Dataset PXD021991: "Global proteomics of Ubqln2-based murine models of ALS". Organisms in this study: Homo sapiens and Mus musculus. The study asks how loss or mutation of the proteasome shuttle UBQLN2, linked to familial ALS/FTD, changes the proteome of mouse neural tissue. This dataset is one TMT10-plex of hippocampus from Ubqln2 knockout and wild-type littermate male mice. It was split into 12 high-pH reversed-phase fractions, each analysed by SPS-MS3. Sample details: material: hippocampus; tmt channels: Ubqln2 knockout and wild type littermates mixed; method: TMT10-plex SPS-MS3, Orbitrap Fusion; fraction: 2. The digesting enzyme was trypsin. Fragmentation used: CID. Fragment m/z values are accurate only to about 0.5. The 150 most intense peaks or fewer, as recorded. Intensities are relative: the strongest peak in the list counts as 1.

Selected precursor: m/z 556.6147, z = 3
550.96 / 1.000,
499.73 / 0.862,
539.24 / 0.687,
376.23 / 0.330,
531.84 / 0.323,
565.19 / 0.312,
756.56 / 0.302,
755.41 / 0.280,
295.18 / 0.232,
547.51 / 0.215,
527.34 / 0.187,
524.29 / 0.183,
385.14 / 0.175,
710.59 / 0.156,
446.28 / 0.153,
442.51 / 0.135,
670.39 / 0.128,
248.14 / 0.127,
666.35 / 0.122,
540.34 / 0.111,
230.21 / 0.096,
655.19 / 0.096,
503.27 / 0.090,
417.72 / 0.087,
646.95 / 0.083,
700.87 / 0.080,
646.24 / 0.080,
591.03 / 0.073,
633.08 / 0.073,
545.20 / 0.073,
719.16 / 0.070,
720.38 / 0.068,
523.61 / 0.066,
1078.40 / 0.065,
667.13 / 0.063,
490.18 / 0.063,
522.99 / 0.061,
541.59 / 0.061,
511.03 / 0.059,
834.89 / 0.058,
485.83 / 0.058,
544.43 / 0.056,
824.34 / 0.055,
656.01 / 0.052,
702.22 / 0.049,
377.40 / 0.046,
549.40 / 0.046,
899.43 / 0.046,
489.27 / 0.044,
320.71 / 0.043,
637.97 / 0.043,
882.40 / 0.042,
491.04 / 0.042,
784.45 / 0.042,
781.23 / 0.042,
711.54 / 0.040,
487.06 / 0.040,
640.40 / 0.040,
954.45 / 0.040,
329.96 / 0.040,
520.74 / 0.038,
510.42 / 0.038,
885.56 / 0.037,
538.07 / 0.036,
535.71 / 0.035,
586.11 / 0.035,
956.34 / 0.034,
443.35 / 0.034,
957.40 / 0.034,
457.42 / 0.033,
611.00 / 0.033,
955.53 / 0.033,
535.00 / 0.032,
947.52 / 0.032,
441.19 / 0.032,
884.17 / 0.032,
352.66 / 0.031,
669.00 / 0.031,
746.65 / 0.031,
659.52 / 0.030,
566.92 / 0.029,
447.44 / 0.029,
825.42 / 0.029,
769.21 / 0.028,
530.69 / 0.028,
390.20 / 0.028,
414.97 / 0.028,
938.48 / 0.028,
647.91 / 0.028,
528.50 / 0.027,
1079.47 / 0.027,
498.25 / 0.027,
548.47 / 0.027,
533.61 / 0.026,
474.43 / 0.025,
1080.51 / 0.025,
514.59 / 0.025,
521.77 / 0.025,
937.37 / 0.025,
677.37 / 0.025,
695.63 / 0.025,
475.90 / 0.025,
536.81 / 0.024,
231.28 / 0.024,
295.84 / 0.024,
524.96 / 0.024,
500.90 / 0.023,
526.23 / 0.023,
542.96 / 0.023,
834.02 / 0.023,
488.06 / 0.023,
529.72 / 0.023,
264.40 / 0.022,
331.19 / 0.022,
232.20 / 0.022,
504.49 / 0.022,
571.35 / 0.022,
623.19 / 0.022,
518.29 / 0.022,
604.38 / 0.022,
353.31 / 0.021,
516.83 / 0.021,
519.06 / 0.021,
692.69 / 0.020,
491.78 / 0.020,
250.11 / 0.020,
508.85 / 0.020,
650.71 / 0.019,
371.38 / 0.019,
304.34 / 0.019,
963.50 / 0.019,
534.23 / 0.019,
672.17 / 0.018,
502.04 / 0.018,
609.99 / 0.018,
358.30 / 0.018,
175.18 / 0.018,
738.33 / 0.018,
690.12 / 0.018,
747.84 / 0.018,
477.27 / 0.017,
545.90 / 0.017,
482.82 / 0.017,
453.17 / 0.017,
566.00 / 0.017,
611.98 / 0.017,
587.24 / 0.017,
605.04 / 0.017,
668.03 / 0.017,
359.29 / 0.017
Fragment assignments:
ion	m/z
y1	376.23
y2	539.24
y3	670.39
y4	784.45
y5	899.43
b1	390.20
b2	527.34
b4(2+)	385.14
b5(2+)	442.51
b6(2+)	499.73
b7(2+)	565.19
b8(2+)	646.95
precursor-18(3+)	550.96
y1 13C	377.40
b2 13C	528.50
y2 13C	540.34
Candidate peptides:
  (tmt)-C(cam)HLEDNMYK(tmt): very high
Modified residues: a TMT 6/10/11-plex tag on the N-terminus, carbamidomethylation on C1 and a TMT 6/10/11-plex tag on K9 | Elemental formula: C66[13C]8H116N16[15N]2O21S2 | Calculated mass: 1666.8213 Da | Error: +0.6 ppm | Share of listed intensity explained: 40% | Bonds covered: 7 of 8 | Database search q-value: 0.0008